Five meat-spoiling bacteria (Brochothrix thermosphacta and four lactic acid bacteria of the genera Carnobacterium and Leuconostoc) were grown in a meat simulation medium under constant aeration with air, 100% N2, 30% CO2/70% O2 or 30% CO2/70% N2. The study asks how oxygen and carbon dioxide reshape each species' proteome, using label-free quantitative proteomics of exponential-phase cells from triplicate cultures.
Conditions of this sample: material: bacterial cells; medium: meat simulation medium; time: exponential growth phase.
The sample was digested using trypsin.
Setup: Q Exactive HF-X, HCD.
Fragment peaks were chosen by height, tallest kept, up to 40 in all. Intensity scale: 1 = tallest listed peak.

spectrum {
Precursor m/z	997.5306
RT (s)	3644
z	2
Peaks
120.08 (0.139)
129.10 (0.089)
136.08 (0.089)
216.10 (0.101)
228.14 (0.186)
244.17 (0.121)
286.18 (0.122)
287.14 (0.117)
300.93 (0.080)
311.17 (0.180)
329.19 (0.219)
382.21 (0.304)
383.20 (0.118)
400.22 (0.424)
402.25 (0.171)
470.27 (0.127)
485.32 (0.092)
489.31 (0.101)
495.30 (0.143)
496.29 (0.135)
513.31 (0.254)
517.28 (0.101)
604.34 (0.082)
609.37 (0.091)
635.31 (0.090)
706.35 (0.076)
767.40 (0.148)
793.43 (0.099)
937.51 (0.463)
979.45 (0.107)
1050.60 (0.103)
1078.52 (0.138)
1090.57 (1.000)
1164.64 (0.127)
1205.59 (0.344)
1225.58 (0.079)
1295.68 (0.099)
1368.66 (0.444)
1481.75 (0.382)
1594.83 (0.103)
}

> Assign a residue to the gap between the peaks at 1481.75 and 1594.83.
The separation is 113.08, consistent with leucine or isoleucine (L/I) at residue mass 113.08.

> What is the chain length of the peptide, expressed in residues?
The peptide is 17 residues long.

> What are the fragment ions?
imm. Y at 136.08 | int NT at 216.10 | b2 at 228.14 | int TAI at 286.18 | int NTA at 287.14 | b3-H2O at 311.17 | b3 at 329.19 | b4-H2O at 382.21 | b4-NH3 at 383.20 | b4 at 400.22 | y3 at 402.25 | a5 at 485.32 | b5-H2O at 495.30 | b5-NH3 at 496.29 | b5 at 513.31 | y4 at 517.28 | b6-NH3 at 609.37 | y6 at 793.43 | y9 at 1090.57 | y10 at 1205.59 | y11 at 1368.66 | y12 at 1481.75 | y13 at 1594.83

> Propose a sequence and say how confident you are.
LNTAILYDPAEYIDLNR
Match probability: 0.98
Probably mixed in: KYEDVATGDVFGGDELMNIGLYDTLQK, 3+, precursor 997.82. Ions: y4 at 489.31 | y5 at 604.34 | b5 at 635.31 | b6 at 706.35 | y6 at 767.40 | y8 at 937.51 | b9 at 979.45 | y9 at 1050.60 | b10 at 1078.52 | y10 at 1164.64 | b11 at 1225.58 | y11 at 1295.68